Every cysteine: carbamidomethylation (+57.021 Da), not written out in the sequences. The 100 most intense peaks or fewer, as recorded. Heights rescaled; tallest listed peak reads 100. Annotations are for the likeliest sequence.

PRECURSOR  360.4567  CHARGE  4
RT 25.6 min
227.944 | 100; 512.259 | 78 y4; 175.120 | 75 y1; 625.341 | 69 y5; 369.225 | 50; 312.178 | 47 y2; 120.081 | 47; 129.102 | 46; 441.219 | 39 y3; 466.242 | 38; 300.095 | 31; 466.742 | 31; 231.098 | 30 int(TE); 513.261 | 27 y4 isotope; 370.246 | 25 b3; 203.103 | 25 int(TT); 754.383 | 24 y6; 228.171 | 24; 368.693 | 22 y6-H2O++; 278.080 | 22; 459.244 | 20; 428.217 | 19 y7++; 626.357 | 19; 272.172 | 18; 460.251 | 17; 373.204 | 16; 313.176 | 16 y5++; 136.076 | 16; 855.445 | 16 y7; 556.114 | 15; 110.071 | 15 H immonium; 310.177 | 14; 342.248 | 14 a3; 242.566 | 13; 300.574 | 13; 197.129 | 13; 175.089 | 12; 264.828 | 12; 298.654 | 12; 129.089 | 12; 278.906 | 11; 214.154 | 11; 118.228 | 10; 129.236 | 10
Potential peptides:
1) LKQITTELAEHR (confidence 99%)
Molecular formula: C62H107N19O20
Calculated mass: 1437.7940 Da
Matched intensity: 45%
Bond coverage: 8 of 11
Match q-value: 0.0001

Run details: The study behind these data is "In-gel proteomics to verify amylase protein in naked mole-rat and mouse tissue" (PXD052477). Organisms in this study: Mus musculus and Heterocephalus glaber. Conditions of this sample: extract: in-gel tryptic digest. Peptides were generated by digestion with trypsin. Mass spectrometer Orbitrap Exploris 480, fragmentation HCD.